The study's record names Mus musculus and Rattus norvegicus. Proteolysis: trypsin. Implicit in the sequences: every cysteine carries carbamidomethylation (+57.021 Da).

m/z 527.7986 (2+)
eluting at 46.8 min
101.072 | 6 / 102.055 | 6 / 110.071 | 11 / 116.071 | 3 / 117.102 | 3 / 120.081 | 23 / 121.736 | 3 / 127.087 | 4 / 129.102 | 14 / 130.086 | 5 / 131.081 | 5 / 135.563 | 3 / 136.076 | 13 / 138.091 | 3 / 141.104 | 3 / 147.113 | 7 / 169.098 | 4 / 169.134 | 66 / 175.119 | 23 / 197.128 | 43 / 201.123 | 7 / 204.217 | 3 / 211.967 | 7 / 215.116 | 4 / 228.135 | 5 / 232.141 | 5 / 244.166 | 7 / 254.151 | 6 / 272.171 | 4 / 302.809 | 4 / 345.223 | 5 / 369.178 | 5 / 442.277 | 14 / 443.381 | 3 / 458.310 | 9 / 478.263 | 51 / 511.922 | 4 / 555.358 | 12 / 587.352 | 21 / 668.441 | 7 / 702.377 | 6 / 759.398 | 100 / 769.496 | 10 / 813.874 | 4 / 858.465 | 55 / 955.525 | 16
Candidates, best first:
  VPVGDELLGR: 0.99
Mods: none
Formula: C46H79N13O15
Mass error: +0.7 ppm
Share of listed intensity explained: 67%
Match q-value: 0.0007
Precursor neutral mass: 1053.583 Da
Assignments:
101.072 | 6 ? / 102.055 | 6 E immonium / 110.071 | 11 ? / 116.071 | 3 ? / 117.102 | 3 ? / 120.081 | 23 ? / 121.736 | 3 ? / 127.087 | 4 ? / 129.102 | 14 ? / 130.086 | 5 ? / 131.081 | 5 ? / 135.563 | 3 ? / 136.076 | 13 ? / 138.091 | 3 ? / 141.104 | 3 ? / 147.113 | 7 ? / 169.098 | 4 ? / 169.134 | 66 a_2 / 175.119 | 23 y_1 / 197.128 | 43 b_2 / 201.123 | 7 ? / 204.217 | 3 ? / 211.967 | 7 ? / 215.116 | 4 y_2-NH3 / 228.135 | 5 ? / 232.141 | 5 y_2 / 244.166 | 7 ? / 254.151 | 6 internal PVG / 272.171 | 4 ? / 302.809 | 4 ? / 345.223 | 5 y_3 / 369.178 | 5 internal PVGD / 442.277 | 14 ? / 443.381 | 3 ? / 458.310 | 9 y_4 / 478.263 | 51 y_9(2+) / 511.922 | 4 ? / 555.358 | 12 ? / 587.352 | 21 y_5 / 668.441 | 7 ? / 702.377 | 6 y_6 / 759.398 | 100 y_7 / 769.496 | 10 ? / 813.874 | 4 ? / 858.465 | 55 y_8 / 955.525 | 16 y_9